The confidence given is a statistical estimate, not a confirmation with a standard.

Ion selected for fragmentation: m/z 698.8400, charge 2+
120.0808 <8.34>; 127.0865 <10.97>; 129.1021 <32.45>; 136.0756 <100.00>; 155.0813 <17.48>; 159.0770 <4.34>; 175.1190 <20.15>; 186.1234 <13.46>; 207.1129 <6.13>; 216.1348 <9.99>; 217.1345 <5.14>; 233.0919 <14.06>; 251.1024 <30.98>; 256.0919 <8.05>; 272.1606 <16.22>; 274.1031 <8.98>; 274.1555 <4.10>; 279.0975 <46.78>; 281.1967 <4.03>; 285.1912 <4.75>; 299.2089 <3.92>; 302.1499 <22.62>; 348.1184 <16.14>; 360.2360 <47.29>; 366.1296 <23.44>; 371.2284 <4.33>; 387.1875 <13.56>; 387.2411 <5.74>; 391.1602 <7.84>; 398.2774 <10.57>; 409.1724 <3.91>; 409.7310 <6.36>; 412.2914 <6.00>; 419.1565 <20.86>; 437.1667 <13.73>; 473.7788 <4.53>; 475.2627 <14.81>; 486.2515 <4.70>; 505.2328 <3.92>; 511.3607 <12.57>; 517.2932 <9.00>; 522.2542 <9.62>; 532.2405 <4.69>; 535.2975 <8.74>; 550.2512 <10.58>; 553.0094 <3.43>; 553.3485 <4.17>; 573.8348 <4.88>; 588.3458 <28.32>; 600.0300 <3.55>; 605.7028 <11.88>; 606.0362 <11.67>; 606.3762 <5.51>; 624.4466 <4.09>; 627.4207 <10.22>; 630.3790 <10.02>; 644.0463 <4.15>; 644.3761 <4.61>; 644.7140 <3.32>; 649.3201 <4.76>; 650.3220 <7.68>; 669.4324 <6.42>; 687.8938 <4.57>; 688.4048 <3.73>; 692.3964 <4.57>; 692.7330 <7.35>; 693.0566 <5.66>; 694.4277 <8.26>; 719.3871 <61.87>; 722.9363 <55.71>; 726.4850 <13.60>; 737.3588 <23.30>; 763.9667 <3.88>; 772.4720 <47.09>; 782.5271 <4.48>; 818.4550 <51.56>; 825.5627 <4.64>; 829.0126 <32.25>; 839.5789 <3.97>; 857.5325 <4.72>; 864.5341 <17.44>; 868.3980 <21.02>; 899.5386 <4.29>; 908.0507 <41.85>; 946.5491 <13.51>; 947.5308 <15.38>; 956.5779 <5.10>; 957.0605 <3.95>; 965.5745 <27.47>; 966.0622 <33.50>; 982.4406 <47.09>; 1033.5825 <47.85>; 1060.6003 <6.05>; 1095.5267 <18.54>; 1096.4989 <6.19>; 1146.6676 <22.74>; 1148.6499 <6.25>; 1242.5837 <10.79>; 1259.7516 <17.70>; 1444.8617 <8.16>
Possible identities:
#1 GPFLNMSDFVNR (90%)
Modifications: none
Chemical formula: C62H93N17O18S
Monoisotopic mass: 1395.6605 Da
Mass error: +3.5 ppm
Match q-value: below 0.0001
Neutral mass: 1395.665 Da
Residues the ladder does not order: G1-P2, F9-N11
What each peak is: 120.0808 [imm(F)], 127.0865 [a2], 155.0813 [b2], 175.1190 [y1], 274.1555 [a3], 302.1499 [b3], 535.2975 [y4], 650.3220 [y5], 737.3588 [y6], 868.3980 [y7], 982.4406 [y8], 1095.5267 [y9], 1242.5837 [y10]
Likely also present: YDSALVGKLISKVMLDGKR, charge 3, m/z 698.40; its peaks: 279.0975 [b2], 360.2360 [y3], 366.1296 [b3], 437.1667 [b4], 475.2627 [y4], 550.2512 [b5], 588.3458 [y5], 649.3201 [b6], 719.3871 [y6], 818.4550 [y7], 946.5491 [y8], 1033.5825 [y9], 1060.6003 [b10], 1146.6676 [y10], 1259.7516 [y11], 1444.8617 [y13]

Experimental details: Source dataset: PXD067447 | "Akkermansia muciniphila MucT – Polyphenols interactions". The sample analysed here came from Akkermansia muciniphila ATCC BAA-835. Experimental condition: strain: MucT (ATCC BAA-835); material: cells; medium: basal medium; treatment: vehicle control; time: 12 h. The protease here was trypsin. Which instrument and fragmentation? Orbitrap Exploris 480 and HCD.